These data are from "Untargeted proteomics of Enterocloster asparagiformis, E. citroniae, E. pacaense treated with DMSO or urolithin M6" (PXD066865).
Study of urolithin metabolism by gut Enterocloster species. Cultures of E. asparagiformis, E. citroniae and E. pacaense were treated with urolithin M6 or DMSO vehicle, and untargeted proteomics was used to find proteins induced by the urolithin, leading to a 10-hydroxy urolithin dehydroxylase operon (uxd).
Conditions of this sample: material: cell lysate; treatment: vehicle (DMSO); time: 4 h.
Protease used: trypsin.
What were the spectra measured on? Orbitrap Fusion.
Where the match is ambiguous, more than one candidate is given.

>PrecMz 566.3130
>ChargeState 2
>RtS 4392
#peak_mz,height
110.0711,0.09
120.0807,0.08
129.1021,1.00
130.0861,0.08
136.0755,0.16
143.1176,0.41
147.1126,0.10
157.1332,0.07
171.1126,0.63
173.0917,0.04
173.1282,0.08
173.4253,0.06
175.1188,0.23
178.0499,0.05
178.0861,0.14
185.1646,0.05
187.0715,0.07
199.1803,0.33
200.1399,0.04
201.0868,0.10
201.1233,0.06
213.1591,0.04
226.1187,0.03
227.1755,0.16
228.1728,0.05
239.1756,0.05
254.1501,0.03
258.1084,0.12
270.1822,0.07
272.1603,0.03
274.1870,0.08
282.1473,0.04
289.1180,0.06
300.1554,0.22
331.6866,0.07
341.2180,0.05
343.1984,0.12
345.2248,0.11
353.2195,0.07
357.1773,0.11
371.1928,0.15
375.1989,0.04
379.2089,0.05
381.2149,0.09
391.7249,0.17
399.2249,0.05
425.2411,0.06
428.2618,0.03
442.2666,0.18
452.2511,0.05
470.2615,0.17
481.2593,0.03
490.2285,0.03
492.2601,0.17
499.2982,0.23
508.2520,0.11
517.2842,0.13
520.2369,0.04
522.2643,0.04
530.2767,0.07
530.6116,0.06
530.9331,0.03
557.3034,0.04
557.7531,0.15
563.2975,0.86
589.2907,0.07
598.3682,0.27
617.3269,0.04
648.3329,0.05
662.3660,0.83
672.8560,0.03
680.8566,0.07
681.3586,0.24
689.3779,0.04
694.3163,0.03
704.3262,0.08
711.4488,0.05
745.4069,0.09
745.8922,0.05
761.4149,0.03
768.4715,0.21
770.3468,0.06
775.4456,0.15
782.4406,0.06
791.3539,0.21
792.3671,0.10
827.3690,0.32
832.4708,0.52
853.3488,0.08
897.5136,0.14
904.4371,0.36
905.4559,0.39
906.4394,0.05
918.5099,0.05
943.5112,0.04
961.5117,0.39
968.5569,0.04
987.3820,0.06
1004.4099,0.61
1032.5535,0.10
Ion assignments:
175.1188 → y1 +R
274.1870 → y2 +V
345.2248 → y3 +A
492.2601 → y4 +M[Oxidation]
563.2975 → y5 +A
662.3660 → y6 +V
331.6866 → y6(2+)
775.4456 → y7 +L
832.4708 → y8 +G
961.5117 → y9 +E
481.2593 → y9(2+)
1032.5535 → y10 +A
171.1126 → b2 +VA
300.1554 → b3 +E
357.1773 → b4 +G
470.2615 → b5 +L
428.2618 → y4-CH4SO
499.2982 → y5-CH4SO
598.3682 → y6-CH4SO
711.4488 → y7-CH4SO
768.4715 → y8-CH4SO
897.5136 → y9-CH4SO
943.5112 → y9-H2O
968.5569 → y10-CH4SO
452.2511 → b5-H2O
143.1176 → a2
272.1603 → a3
442.2666 → a5
557.3034 → parent-H2O(2+)
258.1084 → internal AEG
270.1822 → internal GLV
341.2180 → internal GLVA
371.1928 → internal AEGL
399.2249 → internal EGLV
Best match: VAEGLVAM[Oxidation]AVR (high)
Molecular formula: C48H86N14O15S; Theoretical neutral mass: 1130.6118 Da; Error: -0.3 ppm; Matched intensity: 48%; Backbone bonds with an ion: 10 of 10; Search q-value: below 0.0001; From protein: 50S ribosomal protein L17 (rplQ, C0CVF8); Organism: [Clostridium] asparagiforme; Measured neutral mass: 1130.611 Da
Likely interfering peptide: IIISDVDEAR/2 at m/z 565.81, with b2 227.1755, y3 375.1989, y4 490.2285, y5 589.2907, y6 704.3262, y7 791.3539, y8 904.4371